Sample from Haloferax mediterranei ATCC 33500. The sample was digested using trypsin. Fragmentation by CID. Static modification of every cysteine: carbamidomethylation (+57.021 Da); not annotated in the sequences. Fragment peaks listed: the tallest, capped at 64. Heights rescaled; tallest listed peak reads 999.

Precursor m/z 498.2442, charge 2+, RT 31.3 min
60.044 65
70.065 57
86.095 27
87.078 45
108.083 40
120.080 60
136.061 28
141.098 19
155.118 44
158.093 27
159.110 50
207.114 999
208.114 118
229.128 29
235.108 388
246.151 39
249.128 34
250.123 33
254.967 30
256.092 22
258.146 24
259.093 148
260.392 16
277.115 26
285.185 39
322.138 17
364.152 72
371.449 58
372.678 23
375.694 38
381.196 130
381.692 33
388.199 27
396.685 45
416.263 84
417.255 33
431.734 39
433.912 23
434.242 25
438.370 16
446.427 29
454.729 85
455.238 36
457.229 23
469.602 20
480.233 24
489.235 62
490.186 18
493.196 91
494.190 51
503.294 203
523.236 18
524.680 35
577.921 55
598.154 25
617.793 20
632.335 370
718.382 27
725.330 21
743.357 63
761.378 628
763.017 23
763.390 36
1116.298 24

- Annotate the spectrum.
  416.263 [y4] | 503.294 [y5 +S] | 632.335 [y6 +E] | 761.378 [y7 +E] | 381.196 [y7^2] | 454.729 [y8^2 +F] | 235.108 [b2 +SF] | 364.152 [b3 +E] | 493.196 [b4 +E] | 158.093 [y1-17] | 229.128 [y2-17] | 372.678 [y7-17^2] | 60.044 [a1] | 207.114 [a2] | 489.235 [precursor-18^2] | 258.146 [internal SGL] | 259.093 [internal EE] | 86.095 [immonium L/I] | 120.080 [immonium F]

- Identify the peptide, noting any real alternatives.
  {"SFEESGLAR": "99%"}

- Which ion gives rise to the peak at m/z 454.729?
  The signal at m/z 454.729 is annotated y8^2: the last 8 residues (FEESGLAR), charge 2+.

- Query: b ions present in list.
  b2, b3 and b4.